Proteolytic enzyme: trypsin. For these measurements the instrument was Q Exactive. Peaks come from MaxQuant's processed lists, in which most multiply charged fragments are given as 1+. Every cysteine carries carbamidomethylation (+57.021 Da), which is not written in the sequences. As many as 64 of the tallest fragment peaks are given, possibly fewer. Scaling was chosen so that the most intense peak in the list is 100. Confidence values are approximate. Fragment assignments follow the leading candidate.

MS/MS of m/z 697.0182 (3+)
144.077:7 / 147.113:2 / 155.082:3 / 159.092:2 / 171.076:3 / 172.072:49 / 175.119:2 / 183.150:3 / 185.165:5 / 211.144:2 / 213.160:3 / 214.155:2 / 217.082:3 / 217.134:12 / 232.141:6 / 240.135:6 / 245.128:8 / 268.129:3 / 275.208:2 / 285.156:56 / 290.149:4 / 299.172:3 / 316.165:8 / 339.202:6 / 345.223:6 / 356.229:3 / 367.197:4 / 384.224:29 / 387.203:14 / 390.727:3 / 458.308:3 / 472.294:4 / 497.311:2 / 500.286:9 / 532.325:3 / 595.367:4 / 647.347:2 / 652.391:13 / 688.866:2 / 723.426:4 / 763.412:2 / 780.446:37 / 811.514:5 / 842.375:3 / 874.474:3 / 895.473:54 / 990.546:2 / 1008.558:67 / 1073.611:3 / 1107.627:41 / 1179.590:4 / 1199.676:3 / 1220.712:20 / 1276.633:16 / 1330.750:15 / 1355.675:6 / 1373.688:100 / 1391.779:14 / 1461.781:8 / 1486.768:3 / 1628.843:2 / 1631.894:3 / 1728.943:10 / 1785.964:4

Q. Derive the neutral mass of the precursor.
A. 2088.033 Da, from (m/z − 1.00728) × 3.

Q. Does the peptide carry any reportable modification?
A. The answer is no.

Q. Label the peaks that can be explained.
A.
- 147.113: y1+
- 275.208: y2+
- 532.325: y4+
- 647.347: y5+
- 874.474: y7+
- 1179.590: y10+
- 1276.633: y11+
- 1373.688: y12+
- 1486.768: y13+
- 1628.843: y15+
- 217.082: b2+
- 1355.675: y12-H2O+
- 290.149: int FAA
- 316.165: int PFA
- 387.203: int PFAA
- 500.286: int PFAAL
- 159.092: imm W

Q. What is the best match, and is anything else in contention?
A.
- TDPFAALPPSSMNLDAWKK	0.99

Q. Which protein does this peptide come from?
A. Elongation factor 1-gamma (NEMVEDRAFT_v1g178546, A7RIW1), residues 263 to 281.

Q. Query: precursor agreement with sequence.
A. m/z calculated: 697.0189. Resulting error: -1.1 ppm.

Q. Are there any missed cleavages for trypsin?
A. 1 left uncut: after K18.

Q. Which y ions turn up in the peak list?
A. y1, y2, y4, y5, y7, y10, y11, y12, y13 and y15.